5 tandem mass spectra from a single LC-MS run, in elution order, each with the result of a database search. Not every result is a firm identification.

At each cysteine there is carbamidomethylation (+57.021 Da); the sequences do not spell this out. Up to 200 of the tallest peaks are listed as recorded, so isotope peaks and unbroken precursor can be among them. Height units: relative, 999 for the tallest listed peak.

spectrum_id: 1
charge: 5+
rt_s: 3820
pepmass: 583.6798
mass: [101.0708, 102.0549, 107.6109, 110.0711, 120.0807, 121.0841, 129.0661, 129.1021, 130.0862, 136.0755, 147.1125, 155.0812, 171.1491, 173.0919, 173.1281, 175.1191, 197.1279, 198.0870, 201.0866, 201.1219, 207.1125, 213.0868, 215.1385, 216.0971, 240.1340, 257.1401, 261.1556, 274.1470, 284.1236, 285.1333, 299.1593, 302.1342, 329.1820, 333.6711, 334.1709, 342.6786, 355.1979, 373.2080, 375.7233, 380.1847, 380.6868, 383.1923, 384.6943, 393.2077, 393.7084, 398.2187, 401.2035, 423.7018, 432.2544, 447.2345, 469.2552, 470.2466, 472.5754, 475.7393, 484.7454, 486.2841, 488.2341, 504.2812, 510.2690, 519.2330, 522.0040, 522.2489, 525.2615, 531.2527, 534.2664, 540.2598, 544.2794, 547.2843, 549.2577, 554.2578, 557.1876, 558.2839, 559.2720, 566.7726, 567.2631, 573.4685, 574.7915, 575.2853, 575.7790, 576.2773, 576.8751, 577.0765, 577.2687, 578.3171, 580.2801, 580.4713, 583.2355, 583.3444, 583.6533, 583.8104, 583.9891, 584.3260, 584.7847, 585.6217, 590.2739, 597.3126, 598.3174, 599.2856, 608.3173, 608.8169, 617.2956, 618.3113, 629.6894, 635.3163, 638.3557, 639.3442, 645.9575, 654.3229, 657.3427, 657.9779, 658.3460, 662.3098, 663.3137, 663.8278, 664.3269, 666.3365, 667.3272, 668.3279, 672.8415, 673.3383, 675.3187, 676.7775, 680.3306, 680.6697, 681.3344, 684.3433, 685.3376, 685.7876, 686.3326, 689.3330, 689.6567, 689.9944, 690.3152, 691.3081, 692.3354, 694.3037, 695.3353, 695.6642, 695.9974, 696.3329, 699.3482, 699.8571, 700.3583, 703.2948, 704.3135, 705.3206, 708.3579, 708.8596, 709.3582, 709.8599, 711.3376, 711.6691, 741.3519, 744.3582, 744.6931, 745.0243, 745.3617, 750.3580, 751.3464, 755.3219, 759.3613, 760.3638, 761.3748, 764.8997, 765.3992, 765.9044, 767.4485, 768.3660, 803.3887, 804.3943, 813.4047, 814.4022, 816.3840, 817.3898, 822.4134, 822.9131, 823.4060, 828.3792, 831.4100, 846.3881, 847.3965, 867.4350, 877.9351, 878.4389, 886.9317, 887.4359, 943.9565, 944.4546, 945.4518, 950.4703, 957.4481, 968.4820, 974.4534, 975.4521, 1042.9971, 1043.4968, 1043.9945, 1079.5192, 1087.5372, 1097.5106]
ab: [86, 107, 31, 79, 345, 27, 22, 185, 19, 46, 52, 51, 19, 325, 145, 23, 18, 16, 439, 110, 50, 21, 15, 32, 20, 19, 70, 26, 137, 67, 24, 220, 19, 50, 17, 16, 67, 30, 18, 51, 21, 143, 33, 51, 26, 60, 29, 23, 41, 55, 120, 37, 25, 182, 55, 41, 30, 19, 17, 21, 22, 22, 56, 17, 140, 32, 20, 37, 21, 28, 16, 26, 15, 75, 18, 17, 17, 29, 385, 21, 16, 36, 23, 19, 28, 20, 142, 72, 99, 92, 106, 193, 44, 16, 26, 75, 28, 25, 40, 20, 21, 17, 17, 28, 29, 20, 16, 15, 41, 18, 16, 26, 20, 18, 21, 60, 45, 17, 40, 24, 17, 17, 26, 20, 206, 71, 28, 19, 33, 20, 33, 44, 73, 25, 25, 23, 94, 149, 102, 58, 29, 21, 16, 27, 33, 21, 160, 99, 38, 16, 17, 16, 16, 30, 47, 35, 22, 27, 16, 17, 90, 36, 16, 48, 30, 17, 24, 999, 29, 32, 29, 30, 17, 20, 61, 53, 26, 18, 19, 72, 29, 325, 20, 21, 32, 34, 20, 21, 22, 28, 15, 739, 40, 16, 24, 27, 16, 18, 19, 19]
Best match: none found

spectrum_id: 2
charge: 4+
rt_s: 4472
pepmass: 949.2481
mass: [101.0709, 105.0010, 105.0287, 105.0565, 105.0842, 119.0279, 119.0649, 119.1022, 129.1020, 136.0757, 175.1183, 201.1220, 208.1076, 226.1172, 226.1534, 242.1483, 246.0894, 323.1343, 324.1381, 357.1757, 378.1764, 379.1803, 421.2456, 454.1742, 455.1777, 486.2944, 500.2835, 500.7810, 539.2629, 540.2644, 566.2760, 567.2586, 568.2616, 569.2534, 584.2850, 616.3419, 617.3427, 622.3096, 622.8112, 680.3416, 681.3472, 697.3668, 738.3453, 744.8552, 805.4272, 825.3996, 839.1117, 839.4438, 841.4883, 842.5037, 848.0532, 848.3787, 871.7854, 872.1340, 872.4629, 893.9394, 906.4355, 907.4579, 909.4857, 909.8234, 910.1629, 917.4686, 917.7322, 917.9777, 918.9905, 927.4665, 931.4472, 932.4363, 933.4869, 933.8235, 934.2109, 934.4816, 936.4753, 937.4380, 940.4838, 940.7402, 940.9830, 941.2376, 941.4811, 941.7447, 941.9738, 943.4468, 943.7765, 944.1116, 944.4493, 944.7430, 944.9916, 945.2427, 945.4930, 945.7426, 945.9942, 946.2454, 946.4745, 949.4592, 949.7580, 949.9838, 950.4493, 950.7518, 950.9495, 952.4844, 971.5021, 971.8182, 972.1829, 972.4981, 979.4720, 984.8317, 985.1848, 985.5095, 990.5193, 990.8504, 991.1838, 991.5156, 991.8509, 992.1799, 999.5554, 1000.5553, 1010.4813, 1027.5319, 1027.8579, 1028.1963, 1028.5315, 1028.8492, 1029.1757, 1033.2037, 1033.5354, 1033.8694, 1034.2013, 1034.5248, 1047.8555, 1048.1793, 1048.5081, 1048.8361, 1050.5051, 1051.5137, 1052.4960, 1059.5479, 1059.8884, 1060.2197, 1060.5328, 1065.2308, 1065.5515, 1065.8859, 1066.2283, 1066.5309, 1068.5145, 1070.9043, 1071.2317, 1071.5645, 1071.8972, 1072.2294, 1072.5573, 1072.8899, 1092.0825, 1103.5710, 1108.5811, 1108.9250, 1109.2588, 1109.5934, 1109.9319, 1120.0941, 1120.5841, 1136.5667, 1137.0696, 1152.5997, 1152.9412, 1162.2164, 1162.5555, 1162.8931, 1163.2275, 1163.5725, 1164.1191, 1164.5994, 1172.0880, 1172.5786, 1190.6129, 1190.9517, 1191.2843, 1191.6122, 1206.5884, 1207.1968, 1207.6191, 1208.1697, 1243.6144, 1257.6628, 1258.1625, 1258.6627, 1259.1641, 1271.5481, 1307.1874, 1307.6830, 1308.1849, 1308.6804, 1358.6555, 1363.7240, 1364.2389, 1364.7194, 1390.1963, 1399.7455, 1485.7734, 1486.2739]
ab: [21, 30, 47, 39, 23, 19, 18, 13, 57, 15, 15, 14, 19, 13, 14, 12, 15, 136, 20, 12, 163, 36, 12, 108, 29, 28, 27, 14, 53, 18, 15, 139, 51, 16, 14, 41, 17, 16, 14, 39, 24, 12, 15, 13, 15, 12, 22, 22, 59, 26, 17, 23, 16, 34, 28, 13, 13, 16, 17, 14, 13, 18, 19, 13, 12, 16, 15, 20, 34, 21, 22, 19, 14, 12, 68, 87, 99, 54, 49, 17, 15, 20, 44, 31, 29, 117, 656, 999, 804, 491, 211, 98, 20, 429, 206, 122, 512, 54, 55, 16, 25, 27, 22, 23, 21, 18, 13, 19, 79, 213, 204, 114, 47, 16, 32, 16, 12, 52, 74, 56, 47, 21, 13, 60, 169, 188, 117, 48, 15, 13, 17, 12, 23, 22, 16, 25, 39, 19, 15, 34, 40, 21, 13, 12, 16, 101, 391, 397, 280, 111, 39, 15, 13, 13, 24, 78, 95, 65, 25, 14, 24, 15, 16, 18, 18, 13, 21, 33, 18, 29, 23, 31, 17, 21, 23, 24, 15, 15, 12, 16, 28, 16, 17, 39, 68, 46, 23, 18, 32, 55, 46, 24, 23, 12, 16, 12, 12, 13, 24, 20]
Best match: QPNMILQGDAIVTSSGKLQLNKVDEN[Deamidated]GTPKPSSLGR, probability 85%
Molecular formula: C161H273N47O56S
Interpreted peaks:
m/z 175.1183: y1
m/z 616.3419: y6
m/z 841.4883: y8
m/z 421.2456: y8++
m/z 999.5554: y10
m/z 500.2835: y10++
m/z 1243.6144: y12
m/z 622.3096: y12++
m/z 1358.6555: y13
m/z 1027.5319: y19++
m/z 1120.0941: y21++
m/z 1257.6628: y24++
m/z 1307.1874: y25++
m/z 871.7854: y25+++
m/z 1363.7240: y26++
m/z 909.4857: y26+++
m/z 971.5021: y28+++
m/z 990.5193: y29+++
m/z 1033.2037: y30+++
m/z 1070.9043: y31+++
m/z 1108.5811: y32+++
m/z 226.1172: b2
m/z 584.2850: b5
m/z 697.3668: b6
m/z 1068.5145: b10
m/z 985.1848: b28+++
m/z 208.1076: b2-H2O
m/z 323.1343: b3-NH3
m/z 454.1742: b4-NH3
m/z 566.2760: b5-H2O
m/z 567.2586: b5-NH3
m/z 680.3416: b6-NH3
m/z 979.4720: b9-H2O
m/z 1050.5051: b10-H2O
m/z 101.0709: a1
m/z 944.7430: p-H2O++++
m/z 944.9916: p-NH3++++
m/z 357.1757: internal GDAI
m/z 324.1381: b3-NH3 iso1
m/z 455.1777: b4-NH3 iso1
m/z 500.7810: y10++ iso1
m/z 568.2616: b5-NH3 iso1
m/z 617.3427: y6 iso1
m/z 622.8112: y12++ iso1
m/z 681.3472: b6-NH3 iso1
m/z 909.8234: y26+++ iso1
m/z 910.1629: y26+++ iso2
m/z 945.2427: p-NH3++++ iso1
m/z 945.4930: p-NH3++++ iso2
m/z 945.7426: p-NH3++++ iso3
m/z 990.8504: y29+++ iso1
m/z 991.1838: y29+++ iso2
m/z 991.5156: y29+++ iso3
m/z 1000.5553: y10 iso1
m/z 1033.5354: y30+++ iso1
m/z 1033.8694: y30+++ iso2
m/z 1034.2013: y30+++ iso3
m/z 1051.5137: b10-H2O iso1
m/z 1108.9250: y32+++ iso1
m/z 1109.2588: y32+++ iso2
m/z 1109.5934: y32+++ iso3
m/z 1258.1625: y24++ iso1
m/z 1258.6627: y24++ iso2
m/z 1259.1641: y24++ iso3
m/z 1307.6830: y25++ iso1
m/z 1308.1849: y25++ iso2
m/z 1308.6804: y25++ iso3

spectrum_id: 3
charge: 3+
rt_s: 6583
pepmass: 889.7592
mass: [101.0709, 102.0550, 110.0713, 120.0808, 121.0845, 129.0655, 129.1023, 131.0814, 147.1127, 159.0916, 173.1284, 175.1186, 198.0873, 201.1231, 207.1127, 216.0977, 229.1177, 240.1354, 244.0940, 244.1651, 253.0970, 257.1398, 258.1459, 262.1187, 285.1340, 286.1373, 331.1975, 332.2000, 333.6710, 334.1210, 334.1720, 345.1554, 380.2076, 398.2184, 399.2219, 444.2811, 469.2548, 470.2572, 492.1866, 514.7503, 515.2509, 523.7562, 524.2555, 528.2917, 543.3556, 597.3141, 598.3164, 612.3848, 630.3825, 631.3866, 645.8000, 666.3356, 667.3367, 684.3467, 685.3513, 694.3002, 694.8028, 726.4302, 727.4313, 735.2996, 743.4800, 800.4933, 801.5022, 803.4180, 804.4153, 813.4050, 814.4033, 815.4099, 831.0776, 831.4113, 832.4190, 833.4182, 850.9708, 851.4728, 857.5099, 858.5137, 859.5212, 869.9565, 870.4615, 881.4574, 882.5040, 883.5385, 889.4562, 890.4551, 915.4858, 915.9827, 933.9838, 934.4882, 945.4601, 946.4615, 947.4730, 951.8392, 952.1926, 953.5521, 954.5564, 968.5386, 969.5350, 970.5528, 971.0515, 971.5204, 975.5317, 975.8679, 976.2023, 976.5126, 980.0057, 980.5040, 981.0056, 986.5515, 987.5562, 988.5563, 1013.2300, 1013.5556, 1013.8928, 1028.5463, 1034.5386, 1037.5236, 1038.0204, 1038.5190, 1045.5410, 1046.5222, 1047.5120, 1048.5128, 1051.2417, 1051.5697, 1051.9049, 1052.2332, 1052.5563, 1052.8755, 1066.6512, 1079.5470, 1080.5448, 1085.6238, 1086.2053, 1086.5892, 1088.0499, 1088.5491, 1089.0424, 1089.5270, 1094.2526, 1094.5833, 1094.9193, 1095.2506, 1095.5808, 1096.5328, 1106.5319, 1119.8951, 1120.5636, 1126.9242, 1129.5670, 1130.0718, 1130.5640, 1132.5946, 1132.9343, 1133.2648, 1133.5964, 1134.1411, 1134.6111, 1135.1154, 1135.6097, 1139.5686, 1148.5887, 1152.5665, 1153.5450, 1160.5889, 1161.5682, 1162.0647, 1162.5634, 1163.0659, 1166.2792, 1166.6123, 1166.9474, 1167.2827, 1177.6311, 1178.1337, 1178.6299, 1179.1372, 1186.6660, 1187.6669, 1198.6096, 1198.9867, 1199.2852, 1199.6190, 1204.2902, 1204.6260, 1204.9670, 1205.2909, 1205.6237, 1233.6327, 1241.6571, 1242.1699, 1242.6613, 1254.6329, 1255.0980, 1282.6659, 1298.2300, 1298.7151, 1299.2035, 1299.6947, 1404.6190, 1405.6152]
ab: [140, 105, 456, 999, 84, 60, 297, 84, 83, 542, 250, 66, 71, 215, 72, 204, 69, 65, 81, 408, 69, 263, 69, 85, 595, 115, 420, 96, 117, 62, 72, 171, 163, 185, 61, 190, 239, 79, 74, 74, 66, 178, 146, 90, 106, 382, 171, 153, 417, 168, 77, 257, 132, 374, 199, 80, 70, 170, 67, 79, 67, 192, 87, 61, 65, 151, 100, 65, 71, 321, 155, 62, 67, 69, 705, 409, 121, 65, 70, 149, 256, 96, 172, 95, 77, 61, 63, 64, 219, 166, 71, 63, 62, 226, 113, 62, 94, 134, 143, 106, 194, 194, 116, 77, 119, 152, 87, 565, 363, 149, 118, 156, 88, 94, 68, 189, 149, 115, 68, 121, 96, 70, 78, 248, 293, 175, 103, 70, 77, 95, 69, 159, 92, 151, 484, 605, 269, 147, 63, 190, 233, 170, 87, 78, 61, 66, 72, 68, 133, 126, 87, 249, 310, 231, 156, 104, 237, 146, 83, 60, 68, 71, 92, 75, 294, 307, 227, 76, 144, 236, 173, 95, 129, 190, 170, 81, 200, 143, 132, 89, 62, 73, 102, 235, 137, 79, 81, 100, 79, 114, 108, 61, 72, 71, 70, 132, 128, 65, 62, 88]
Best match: SAWM[Oxidation]TDEEFAREMLAGVNPNLIR at M+1, probability 99%
Molecular formula: C115H180N32O37S2
Interpreted peaks:
m/z 175.1186: y1
m/z 612.3848: y5
m/z 726.4302: y6
m/z 882.5040: y8
m/z 953.5521: y9
m/z 1066.6512: y10
m/z 850.9708: y15++
m/z 915.4858: y16++
m/z 980.0057: y17++
m/z 1037.5236: y18++
m/z 1088.0499: y19++
m/z 1161.5682: y20++
m/z 345.1554: b3
m/z 492.1866: b4
m/z 735.2996: b12++
m/z 1079.5470: y19-NH3++
m/z 1129.5670: y20-CH4SO++
m/z 1152.5665: y20-H2O++
m/z 131.0814: a2
m/z 102.0550: E immonium
m/z 120.0808: F immonium
m/z 159.0916: W immonium
m/z 121.0845: F immonium iso1
m/z 727.4313: y6 iso1
m/z 851.4728: y15++ iso1
m/z 915.9827: y16++ iso1
m/z 954.5564: y9 iso1
m/z 980.5040: y17++ iso1
m/z 981.0056: y17++ iso2
m/z 1038.0204: y18++ iso1
m/z 1038.5190: y18++ iso2
m/z 1088.5491: y19++ iso1
m/z 1089.0424: y19++ iso2
m/z 1130.0718: y20-CH4SO++ iso1
m/z 1130.5640: y20-CH4SO++ iso2
m/z 1162.0647: y20++ iso1
m/z 1162.5634: y20++ iso2
m/z 1163.0659: y20++ iso3

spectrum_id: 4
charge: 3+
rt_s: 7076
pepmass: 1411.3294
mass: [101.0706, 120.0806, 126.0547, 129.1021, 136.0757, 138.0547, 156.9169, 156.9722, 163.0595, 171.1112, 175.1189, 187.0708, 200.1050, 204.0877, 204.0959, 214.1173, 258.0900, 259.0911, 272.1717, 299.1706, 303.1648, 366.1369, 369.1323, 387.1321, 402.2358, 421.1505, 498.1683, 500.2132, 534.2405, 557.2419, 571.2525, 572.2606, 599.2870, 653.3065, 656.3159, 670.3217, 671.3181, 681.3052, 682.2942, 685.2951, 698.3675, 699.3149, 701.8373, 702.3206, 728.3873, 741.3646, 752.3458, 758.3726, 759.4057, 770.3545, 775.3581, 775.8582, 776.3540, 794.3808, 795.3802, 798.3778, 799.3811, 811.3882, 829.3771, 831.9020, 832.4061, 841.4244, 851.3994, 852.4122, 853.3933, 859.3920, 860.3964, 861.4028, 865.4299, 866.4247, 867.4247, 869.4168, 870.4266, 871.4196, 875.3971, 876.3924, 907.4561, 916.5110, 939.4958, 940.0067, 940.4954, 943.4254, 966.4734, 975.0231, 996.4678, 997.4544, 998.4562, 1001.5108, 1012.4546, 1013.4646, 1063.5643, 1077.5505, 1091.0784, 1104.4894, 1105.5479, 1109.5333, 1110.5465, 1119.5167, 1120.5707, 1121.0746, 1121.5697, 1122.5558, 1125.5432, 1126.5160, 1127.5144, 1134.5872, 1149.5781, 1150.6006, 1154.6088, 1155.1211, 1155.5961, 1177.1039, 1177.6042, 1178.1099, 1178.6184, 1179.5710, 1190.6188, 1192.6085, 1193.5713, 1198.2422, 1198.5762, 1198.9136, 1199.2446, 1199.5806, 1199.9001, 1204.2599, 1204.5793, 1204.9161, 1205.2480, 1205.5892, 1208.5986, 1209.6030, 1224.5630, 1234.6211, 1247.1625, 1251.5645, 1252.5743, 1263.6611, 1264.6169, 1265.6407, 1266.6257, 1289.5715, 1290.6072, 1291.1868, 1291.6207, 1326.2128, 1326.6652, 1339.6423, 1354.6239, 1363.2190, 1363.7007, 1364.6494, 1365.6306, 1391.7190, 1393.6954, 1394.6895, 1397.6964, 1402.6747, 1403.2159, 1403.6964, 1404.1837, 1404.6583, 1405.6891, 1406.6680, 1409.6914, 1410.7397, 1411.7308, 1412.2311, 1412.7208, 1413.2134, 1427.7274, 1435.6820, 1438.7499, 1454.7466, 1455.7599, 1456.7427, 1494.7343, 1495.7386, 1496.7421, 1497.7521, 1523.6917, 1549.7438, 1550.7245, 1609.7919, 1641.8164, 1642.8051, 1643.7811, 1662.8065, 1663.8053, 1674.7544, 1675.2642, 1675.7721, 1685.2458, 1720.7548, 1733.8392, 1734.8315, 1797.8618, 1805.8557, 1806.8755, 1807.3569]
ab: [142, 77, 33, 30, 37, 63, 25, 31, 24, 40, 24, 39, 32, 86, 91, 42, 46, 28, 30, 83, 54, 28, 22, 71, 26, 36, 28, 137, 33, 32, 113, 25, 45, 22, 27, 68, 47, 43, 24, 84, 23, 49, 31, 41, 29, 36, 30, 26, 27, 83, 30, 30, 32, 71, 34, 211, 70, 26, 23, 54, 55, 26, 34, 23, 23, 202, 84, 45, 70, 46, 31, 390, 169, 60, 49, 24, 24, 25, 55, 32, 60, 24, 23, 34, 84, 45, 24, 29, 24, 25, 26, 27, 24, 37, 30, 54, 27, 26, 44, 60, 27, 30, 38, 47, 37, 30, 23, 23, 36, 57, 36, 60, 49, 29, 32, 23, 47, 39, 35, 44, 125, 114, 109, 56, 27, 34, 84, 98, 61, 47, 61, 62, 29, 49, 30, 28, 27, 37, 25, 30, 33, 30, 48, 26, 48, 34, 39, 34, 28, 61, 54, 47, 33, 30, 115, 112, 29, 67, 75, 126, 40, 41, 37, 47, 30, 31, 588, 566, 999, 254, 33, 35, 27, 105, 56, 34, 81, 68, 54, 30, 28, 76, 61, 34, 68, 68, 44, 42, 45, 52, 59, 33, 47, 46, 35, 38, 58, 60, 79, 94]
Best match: VAQPCEIAPCYLFLATCQDSSYFTGQVLHPN[Deamidated]GGM[Oxidation]VVNA, probability 90%
Molecular formula: C185H279N47O59S4
Interpreted peaks:
m/z 204.0959: y2
m/z 303.1648: y3
m/z 402.2358: y4
m/z 875.3971: y9
m/z 1012.4546: y10
m/z 1125.5432: y11
m/z 1409.6914: y14
m/z 1119.5167: y21++
m/z 171.1112: b2
m/z 299.1706: b3
m/z 685.2951: b6
m/z 798.3778: b7
m/z 869.4168: b8
m/z 966.4734: b9
m/z 1126.5160: b10
m/z 1289.5715: b11
m/z 1402.6747: b12
m/z 1549.7438: b13
m/z 1662.8065: b14
m/z 1733.8392: b15
m/z 187.0708: y2-NH3
m/z 811.3882: y9-CH4SO
m/z 851.3994: b8-H2O
m/z 841.4244: a8
m/z 387.1321: internal PCE
m/z 421.1505: internal PCY
m/z 500.2132: internal PCEI
m/z 534.2405: internal PCYL
m/z 571.2525: internal PCEIA
m/z 681.3052: internal PCYLF
m/z 101.0706: Q immonium
m/z 120.0806: F immonium
m/z 136.0757: Y immonium
m/z 572.2606: internal PCEIA iso1
m/z 799.3811: b7 iso1
m/z 870.4266: b8 iso1
m/z 1013.4646: y10 iso1
m/z 1127.5144: b10 iso1
m/z 1663.8053: b14 iso1
m/z 1734.8315: b15 iso1

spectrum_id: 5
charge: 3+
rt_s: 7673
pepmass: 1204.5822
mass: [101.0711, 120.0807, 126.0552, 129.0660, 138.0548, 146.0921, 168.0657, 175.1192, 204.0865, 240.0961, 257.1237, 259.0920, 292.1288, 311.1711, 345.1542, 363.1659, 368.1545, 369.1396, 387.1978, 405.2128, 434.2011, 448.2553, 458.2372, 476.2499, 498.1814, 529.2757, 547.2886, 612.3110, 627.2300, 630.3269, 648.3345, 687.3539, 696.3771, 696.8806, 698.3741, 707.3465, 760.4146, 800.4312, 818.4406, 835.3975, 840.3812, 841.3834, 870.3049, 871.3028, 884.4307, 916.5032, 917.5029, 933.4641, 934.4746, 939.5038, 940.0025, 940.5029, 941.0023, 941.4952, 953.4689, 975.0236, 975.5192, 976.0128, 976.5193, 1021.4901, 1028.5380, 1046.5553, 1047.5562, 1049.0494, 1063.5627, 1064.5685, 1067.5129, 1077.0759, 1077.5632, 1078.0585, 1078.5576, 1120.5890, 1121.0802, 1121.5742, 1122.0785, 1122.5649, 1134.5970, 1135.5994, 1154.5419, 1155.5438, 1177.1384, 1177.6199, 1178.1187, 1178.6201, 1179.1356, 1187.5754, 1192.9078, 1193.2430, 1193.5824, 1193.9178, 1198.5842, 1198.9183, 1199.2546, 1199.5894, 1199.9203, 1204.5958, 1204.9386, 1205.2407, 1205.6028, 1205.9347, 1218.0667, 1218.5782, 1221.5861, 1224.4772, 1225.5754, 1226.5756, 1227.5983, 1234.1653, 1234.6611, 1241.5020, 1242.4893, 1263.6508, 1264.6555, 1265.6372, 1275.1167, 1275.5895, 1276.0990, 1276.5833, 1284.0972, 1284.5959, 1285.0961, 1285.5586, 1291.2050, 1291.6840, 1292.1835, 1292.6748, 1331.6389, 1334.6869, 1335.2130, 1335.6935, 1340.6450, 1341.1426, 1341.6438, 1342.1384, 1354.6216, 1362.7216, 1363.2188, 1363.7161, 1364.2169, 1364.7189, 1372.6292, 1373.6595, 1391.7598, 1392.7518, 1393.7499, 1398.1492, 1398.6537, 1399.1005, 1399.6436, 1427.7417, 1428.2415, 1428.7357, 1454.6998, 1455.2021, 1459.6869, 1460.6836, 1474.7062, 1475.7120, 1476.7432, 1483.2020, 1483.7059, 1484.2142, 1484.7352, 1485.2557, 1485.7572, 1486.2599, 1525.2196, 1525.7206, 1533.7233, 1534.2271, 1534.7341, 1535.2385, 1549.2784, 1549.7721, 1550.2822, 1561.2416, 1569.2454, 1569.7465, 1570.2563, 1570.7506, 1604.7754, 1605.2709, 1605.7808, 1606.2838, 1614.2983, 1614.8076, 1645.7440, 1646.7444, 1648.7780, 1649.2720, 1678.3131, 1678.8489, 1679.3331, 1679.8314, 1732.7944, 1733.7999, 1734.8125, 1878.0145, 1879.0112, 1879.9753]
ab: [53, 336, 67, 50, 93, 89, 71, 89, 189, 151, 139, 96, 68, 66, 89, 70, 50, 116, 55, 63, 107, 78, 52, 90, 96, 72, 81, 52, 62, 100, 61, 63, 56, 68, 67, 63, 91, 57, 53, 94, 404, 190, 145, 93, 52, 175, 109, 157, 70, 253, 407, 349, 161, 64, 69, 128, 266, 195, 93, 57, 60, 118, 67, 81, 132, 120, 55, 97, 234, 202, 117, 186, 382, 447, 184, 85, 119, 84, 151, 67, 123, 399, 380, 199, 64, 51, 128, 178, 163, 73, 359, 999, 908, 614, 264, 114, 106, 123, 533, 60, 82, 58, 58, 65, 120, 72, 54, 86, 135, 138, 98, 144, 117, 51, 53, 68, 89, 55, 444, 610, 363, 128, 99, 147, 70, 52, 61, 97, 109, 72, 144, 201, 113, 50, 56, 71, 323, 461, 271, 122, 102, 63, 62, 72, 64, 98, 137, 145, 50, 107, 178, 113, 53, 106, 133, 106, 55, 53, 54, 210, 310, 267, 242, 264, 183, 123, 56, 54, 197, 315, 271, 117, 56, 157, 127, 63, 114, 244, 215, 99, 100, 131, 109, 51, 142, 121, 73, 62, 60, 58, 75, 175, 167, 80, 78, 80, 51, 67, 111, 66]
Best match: QQEEENEGSN[Deamidated]ILSGFAPEFLKEAFGVNMQIVR, probability 25%
Interpreted peaks:
m/z 175.1192: y1
m/z 760.4146: y6
m/z 916.5032: y8
m/z 1063.5627: y9
m/z 1134.5970: y10
m/z 1263.6508: y11
m/z 1391.7598: y12
m/z 696.3771: y12++
m/z 1878.0145: y16
m/z 939.5038: y16++
m/z 975.0236: y17++
m/z 1077.0759: y19++
m/z 1120.5890: y20++
m/z 1177.1384: y21++
m/z 1291.2050: y23++
m/z 1334.6869: y24++
m/z 1363.2188: y25++
m/z 1427.7417: y26++
m/z 1484.7352: y27++
m/z 1549.2784: y28++
m/z 1678.3131: y30++
m/z 257.1237: b2
m/z 1046.5553: y9-NH3
m/z 1604.7754: y29-H2O++
m/z 240.0961: b2-NH3
m/z 368.1545: b3-H2O
m/z 369.1396: b3-NH3
m/z 498.1814: b4-NH3
m/z 627.2300: b5-NH3
m/z 870.3049: b7-NH3
m/z 1241.5020: b11-H2O
m/z 1242.4893: b11-NH3
m/z 1474.7062: b27-H2O++
m/z 101.0711: a1
m/z 1198.5842: p-H2O+++
m/z 1198.9183: p-NH3+++
m/z 292.1288: internal SGF
m/z 363.1659: internal SGFA
m/z 405.2128: internal LSGF
m/z 476.2499: internal KEAF
m/z 120.0807: F immonium
m/z 696.8806: y12++ iso1
m/z 871.3028: b7-NH3 iso1
m/z 917.5029: y8 iso1
m/z 940.0025: y16++ iso1
m/z 940.5029: y16++ iso2
m/z 941.0023: y16++ iso3
m/z 975.5192: y17++ iso1
m/z 976.0128: y17++ iso2
m/z 976.5193: y17++ iso3
m/z 1047.5562: y9-NH3 iso1
m/z 1064.5685: y9 iso1
m/z 1135.5994: y10 iso1
m/z 1199.2546: p-NH3+++ iso1
m/z 1199.5894: p-NH3+++ iso2
m/z 1199.9203: p-NH3+++ iso3
m/z 1264.6555: y11 iso1
m/z 1363.7161: y25++ iso1
m/z 1364.2169: y25++ iso2
m/z 1364.7189: y25++ iso3
m/z 1392.7518: y12 iso1
m/z 1393.7499: y12 iso2
m/z 1428.2415: y26++ iso1
m/z 1428.7357: y26++ iso2
m/z 1549.7721: y28++ iso1
m/z 1550.2822: y28++ iso2
m/z 1605.2709: y29-H2O++ iso1
m/z 1605.7808: y29-H2O++ iso2
m/z 1606.2838: y29-H2O++ iso3
m/z 1879.0112: y16 iso1

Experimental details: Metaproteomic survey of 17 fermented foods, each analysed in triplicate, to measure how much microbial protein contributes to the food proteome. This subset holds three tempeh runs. The sample: material: tempeh; extract: SDS lysate, S-Trap tryptic peptides. The sample was digested using trypsin. The peptide ions were fragmented by HCD; the mass spectrometer was Orbitrap Exploris 480.